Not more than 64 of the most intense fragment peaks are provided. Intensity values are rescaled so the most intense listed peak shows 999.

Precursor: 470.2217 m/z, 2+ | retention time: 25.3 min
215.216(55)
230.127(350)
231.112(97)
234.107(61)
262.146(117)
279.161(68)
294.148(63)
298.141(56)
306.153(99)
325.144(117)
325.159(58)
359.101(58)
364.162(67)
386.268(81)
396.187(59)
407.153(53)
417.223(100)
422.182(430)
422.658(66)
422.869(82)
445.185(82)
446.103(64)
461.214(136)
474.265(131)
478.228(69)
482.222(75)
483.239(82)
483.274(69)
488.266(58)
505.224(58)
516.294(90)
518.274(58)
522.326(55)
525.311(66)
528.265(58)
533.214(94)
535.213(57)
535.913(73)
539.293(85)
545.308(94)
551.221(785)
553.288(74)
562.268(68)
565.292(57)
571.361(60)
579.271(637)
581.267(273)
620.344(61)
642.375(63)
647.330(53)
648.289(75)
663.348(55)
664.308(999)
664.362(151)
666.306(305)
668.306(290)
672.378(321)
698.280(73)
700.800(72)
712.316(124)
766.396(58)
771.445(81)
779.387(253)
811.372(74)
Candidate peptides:
1. QFLEC(cam)SR (confidence 0.99)
Mods: carbamidomethylation on C5 | Elemental formula: C39H62N12O13S | Theoretical neutral mass: 938.4280 Da | Precursor mass error: +0.9 ppm
Peak assignments:
215.216(55) <n/a>
230.127(350) <n/a>
231.112(97) <n/a>
234.107(61) <n/a>
262.146(117) <y2>
279.161(68) <n/a>
294.148(63) <n/a>
298.141(56) <n/a>
306.153(99) <n/a>
325.144(117) <n/a>
325.159(58) <n/a>
359.101(58) <n/a>
364.162(67) <n/a>
386.268(81) <n/a>
396.187(59) <n/a>
407.153(53) <n/a>
417.223(100) <n/a>
422.182(430) <y3>
422.658(66) <n/a>
422.869(82) <n/a>
445.185(82) <n/a>
446.103(64) <n/a>
461.214(136) <prec-H2O++>
474.265(131) <n/a>
478.228(69) <n/a>
482.222(75) <n/a>
483.239(82) <n/a>
483.274(69) <n/a>
488.266(58) <n/a>
505.224(58) <n/a>
516.294(90) <n/a>
518.274(58) <n/a>
522.326(55) <n/a>
525.311(66) <n/a>
528.265(58) <n/a>
533.214(94) <y4-H2O>
535.213(57) <n/a>
535.913(73) <n/a>
539.293(85) <n/a>
545.308(94) <n/a>
551.221(785) <y4>
553.288(74) <n/a>
562.268(68) <n/a>
565.292(57) <n/a>
571.361(60) <n/a>
579.271(637) <n/a>
581.267(273) <n/a>
620.344(61) <n/a>
642.375(63) <n/a>
647.330(53) <n/a>
648.289(75) <n/a>
663.348(55) <n/a>
664.308(999) <y5>
664.362(151) <n/a>
666.306(305) <n/a>
668.306(290) <n/a>
672.378(321) <n/a>
698.280(73) <n/a>
700.800(72) <n/a>
712.316(124) <n/a>
766.396(58) <n/a>
771.445(81) <n/a>
779.387(253) <n/a>
811.372(74) <y6>

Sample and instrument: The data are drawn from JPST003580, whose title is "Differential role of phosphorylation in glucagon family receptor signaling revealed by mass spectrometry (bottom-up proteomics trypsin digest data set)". The material is from Homo sapiens. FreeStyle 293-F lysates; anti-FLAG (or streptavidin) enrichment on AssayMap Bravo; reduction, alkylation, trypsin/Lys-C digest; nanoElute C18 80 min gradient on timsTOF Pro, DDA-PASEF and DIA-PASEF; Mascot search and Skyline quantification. The digest was prepared with trypsin.